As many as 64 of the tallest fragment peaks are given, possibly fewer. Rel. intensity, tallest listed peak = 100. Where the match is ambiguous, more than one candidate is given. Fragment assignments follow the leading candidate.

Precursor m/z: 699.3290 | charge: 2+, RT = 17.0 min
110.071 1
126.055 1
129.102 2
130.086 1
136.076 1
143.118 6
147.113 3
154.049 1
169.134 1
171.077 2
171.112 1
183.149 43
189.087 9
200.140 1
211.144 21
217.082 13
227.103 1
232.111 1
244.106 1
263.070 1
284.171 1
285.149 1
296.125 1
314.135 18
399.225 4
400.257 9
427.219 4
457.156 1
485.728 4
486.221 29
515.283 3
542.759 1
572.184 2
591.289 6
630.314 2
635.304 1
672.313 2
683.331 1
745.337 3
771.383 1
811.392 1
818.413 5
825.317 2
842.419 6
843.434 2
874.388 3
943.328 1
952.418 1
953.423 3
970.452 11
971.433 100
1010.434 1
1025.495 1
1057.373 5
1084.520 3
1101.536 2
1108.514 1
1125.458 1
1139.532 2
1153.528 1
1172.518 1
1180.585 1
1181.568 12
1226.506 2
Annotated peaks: y1-18 at 129.10; y1-17 at 130.09; y1 at 147.11; internal-PI-28 at 183.15; a2 at 189.09; internal-PI at 211.14; b2 at 217.08; internal-EP at 227.10; b3-18 at 296.13; b3 at 314.14; a4 at 399.23; y4 at 400.26; b4 at 427.22; internal-PEDN[+0.9840] at 457.16; y9^2+ at 486.22; y5 at 515.28; y10^2+ at 542.76; internal-PEDN[+0.9840]D at 572.18; y11^2+ at 591.29; y6 at 630.31; b6-18 at 635.30; y7 at 745.34; y8 at 874.39; y9-18 at 953.42; y9 at 971.43; y10 at 1084.52; y11 at 1181.57
Top candidate: SEPIPEDN[+0.9840]DGPVK [almost certain, 99%]
Modified residues: deamidation on N8 | Chemical formula: C59H92N14O25 | Theoretical neutral mass: 1396.6358 Da | Share of listed intensity explained: 79% | Bond coverage: 9 of 12 | Observed mass: 1396.643 Da | Stretches of unproven order: S1-E2, G10-V12

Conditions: The sample is from Scophthalmus maximus. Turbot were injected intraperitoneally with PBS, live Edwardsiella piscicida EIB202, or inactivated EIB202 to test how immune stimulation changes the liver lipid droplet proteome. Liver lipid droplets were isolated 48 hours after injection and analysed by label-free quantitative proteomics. Experimental condition: material: liver lipid droplets; time: 48 hours post-injection; treatment: PBS injection (control). Digested with trypsin. MS2 spectra: HCD, acquired on Q Exactive HF.